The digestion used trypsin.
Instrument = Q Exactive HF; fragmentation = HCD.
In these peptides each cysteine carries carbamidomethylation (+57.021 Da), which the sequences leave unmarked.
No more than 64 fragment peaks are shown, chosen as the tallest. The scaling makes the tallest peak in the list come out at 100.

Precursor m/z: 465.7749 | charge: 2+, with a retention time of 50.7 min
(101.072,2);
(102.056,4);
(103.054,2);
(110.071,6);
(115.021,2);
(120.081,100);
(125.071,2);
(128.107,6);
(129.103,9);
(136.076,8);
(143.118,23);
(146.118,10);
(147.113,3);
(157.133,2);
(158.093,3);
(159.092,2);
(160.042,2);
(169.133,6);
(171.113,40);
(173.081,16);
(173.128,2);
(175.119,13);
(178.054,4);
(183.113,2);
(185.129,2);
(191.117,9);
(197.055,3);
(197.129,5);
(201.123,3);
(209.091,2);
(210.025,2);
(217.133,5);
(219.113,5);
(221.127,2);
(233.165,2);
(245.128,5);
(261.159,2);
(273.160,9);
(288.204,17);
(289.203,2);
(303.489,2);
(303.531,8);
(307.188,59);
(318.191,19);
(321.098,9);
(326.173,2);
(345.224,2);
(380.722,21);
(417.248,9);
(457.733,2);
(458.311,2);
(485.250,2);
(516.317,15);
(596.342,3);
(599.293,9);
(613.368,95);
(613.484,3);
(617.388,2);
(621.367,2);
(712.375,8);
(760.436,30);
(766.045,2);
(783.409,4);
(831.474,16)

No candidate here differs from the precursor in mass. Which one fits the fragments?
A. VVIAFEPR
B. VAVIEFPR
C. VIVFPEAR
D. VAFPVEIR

D = VAFPVEIR. The b and y ions that match come to 2 for A, 5 for B, 2 for C and 10 for D.

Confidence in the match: very high, 99%
Peak identities: immonium F at 120.081; y5 at 613.368; y5++ at 307.188; b2 at 171.113; y6 at 760.436; a2 at 143.118; y6++ at 380.722; y2 at 288.204; y7 at 831.474; y4 at 516.317; y1 at 175.119; int(AF-CO) at 191.117; y3 at 417.248; int(PV-CO) at 169.133; int(AF) at 219.113; int(FP) at 245.128; int(PV) at 197.129; int(FP-CO) at 217.133; immonium E at 102.056; y5-NH3 at 596.342; y1-NH3 at 158.093; int(PVE) at 326.173